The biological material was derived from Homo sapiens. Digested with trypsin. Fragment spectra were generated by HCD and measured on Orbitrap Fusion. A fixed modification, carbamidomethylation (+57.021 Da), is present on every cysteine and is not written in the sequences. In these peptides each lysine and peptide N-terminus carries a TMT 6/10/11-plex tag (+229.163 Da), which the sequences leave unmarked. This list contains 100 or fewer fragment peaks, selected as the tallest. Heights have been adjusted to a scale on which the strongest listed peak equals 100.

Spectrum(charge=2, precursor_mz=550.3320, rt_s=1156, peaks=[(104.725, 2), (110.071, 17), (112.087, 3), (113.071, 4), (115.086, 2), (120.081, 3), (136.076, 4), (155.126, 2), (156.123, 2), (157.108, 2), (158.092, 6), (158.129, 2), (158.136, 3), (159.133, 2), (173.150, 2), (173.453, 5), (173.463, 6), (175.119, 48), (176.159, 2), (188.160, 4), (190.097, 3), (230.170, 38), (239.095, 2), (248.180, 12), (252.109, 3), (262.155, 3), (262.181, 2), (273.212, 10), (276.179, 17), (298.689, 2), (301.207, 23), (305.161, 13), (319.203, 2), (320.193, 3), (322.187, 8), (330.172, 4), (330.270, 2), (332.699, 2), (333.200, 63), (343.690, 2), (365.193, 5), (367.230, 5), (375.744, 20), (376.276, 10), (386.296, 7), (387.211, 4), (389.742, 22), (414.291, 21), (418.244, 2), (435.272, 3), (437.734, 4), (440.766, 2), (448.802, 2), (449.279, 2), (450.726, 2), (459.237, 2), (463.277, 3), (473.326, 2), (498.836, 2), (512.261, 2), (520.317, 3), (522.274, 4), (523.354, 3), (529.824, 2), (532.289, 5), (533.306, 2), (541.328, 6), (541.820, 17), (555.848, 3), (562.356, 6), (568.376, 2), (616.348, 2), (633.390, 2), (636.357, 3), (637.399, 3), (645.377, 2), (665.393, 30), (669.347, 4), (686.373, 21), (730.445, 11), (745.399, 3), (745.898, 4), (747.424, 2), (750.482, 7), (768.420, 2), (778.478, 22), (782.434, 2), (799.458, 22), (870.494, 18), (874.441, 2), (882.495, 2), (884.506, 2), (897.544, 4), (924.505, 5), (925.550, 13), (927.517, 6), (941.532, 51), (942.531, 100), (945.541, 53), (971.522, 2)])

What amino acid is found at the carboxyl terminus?
Arginine (R).

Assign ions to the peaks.
110.07 → immonium H
112.09 → immonium R-NH3
120.08 → immonium F
157.11 → y1-H2O
158.09 → y1-NH3
175.12 → y1
230.17 → tag ion
252.11 → internal HN
273.21 → a1
301.21 → b1
305.16 → y2-NH3
322.19 → y2
333.20 → b4²⁺
343.69 → y5²⁺
365.19 → internal IHN
386.30 → a2
389.74 → b5²⁺
414.29 → b2
418.24 → y3-NH3
435.27 → y3
463.28 → b6²⁺
512.26 → internal HNIF
523.35 → a3
532.29 → y4-NH3
541.33 → p-H2O²⁺
541.82 → p-NH3²⁺
637.40 → a4
665.39 → b4
669.35 → y5-NH3
686.37 → y5
750.48 → a5
778.48 → b5
782.43 → y6-NH3
799.46 → y6
897.54 → a6
925.55 → b6

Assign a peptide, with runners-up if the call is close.
AIHNIFR - 95%